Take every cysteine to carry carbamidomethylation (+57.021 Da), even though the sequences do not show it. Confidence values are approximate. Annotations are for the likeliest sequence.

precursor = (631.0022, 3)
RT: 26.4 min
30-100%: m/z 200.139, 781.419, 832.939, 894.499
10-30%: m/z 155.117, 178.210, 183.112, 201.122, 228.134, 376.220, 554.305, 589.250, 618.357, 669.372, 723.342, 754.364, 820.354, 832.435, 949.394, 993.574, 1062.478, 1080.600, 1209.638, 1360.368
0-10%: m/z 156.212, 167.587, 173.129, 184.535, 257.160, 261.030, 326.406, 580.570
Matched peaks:
200.14	a2+
228.13	b2+
257.16	y2-H2O+
376.22	y3+
618.36	y5+
669.37	y11++
781.42	y6+
832.44	y13++
832.94	y13++ iso1
894.50	y7+
993.57	y8+
1080.60	y9+
1209.64	y10+
ID: NIYYKESVLYNKTQK
Estimated confidence: secure, 99%
Alternative assignments: n/a
Modifications: none; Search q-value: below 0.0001; From protein: Candidate alpha-glycosyltransferase Glycosyltransferase family 4 (Fjoh_2513, A5FGX5); Position in protein: 47-61; Organism: Flavobacterium johnsoniae; Precursor neutral mass: 1889.985 Da; Residues the ladder does not order: N1-I2, N11-K12, T13-K15

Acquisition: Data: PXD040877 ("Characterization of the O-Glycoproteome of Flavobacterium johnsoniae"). The sample originates from Flavobacterium johnsoniae UW101. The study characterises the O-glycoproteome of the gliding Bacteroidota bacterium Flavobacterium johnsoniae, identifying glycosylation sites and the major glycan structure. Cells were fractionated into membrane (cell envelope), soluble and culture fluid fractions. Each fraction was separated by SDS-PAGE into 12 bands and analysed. Recorded for this sample: strain: UW101; extract: SDS-PAGE gel bands, trypsin digest. enzyme=trypsin. Spectrometer: Orbitrap Fusion Lumos.